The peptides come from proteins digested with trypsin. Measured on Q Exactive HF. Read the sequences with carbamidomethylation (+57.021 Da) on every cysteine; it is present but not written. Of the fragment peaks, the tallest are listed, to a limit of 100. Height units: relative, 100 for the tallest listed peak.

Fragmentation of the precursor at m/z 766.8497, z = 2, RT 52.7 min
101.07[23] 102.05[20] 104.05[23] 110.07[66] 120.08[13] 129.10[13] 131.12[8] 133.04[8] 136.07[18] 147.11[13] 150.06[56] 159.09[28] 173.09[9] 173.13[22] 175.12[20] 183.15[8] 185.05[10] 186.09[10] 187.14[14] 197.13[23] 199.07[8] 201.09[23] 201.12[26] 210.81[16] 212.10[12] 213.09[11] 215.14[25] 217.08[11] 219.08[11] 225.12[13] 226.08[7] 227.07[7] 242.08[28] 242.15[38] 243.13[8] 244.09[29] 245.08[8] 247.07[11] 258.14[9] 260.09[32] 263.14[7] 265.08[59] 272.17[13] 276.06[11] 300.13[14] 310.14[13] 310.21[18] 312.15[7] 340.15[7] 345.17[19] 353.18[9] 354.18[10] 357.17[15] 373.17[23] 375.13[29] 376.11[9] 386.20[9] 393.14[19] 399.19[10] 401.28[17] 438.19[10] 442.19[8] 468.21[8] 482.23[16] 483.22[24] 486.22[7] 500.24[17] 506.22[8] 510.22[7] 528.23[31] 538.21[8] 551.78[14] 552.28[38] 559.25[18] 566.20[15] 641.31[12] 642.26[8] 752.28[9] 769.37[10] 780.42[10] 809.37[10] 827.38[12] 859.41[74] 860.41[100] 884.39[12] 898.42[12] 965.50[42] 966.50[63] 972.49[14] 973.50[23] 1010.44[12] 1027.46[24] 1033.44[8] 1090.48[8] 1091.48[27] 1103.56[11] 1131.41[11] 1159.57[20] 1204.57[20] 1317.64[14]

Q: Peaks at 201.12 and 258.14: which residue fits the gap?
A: The separation is 57.02, consistent with glycine (G) at residue mass 57.02.

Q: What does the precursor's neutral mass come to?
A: A neutral mass of 1531.685 Da follows from (m/z − 1.00728) × 2.

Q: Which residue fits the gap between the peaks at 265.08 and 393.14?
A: The peaks are 128.06 apart, matching glutamine (Q) with residue mass 128.06.

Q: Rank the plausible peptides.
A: SLGQNPTEAELQDM - 0.99

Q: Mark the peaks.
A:
265.08 y2+
150.06 y1+
528.23 PTEAE internal
375.13 y3-H2O+
201.12 b2+
1027.46 b10+
483.22 b5-NH3+
104.05 immonium M
101.07 immonium Q
173.13 a2+
102.05 immonium E
393.14 y3+
500.24 b5+
482.23 b5-H2O+
357.17 LQD internal
300.13 GQN internal
641.31 PTEAEL internal
898.42 b9+
1010.44 b10-NH3+
827.38 b8+
247.07 y2-H2O+
399.19 PTEA internal
809.37 b8-H2O+
258.14 b3+
386.20 b4+
376.11 y3-NH3+
442.19 NPTE internal
1033.44 y9+
506.22 y4+
486.22 ELQD internal

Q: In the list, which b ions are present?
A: b2, b3, b4, b5, b8, b9 and b10.

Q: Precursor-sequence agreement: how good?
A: From the calculated m/z, 766.8485, an error of +1.6 ppm follows.

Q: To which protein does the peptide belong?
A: Calmodulin-like protein 12 (LOC116309061, A0A6P8J6M5, Actinia tenebrosa), residues 39 to 52.